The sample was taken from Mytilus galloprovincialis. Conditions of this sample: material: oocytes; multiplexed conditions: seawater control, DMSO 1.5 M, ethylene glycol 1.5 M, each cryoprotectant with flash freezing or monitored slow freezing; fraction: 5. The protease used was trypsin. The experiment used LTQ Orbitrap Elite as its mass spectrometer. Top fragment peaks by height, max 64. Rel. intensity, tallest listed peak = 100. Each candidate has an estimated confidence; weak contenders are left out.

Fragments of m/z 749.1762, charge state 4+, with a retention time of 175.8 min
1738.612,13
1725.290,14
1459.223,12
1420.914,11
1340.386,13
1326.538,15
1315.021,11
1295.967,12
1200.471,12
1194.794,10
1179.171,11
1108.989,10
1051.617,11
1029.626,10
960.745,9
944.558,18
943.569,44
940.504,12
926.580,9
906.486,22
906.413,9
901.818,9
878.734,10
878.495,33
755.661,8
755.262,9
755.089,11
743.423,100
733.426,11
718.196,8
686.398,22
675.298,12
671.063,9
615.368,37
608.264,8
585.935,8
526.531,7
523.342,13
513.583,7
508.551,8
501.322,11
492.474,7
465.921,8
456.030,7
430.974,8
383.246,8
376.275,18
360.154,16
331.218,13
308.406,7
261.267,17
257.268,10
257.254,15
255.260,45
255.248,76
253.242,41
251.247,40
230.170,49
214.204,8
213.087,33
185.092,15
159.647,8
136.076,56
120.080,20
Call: [+229.1629]-TIGNAGYPDFISDIK[+229.1629]PILEDK[+229.1629] 0.90
Modified residues: a TMT 6/10/11-plex tag on the N-terminus, a TMT 6/10/11-plex tag on K15 and a TMT 6/10/11-plex tag on K21 | Theoretical neutral mass: 2992.6730 Da | Explained intensity: 40% | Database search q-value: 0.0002 | Source protein: Vitellogenin (MGAL_10B083961, A0A8B6F3S5) | Species: Mytilus galloprovincialis | Measured neutral mass: 2992.676 Da
Interpreted peaks: 120.080 imm. F, 136.076 imm. Y, 230.170 intact tag, 331.218 b1, 360.154 int(PDF), 376.275 y1, 501.322 b3, 615.368 b4, 675.298 int(PDFISD), 686.398 b5, 733.426 y4, 743.423 b6, 878.495 a7, 906.486 b7, 943.569 y6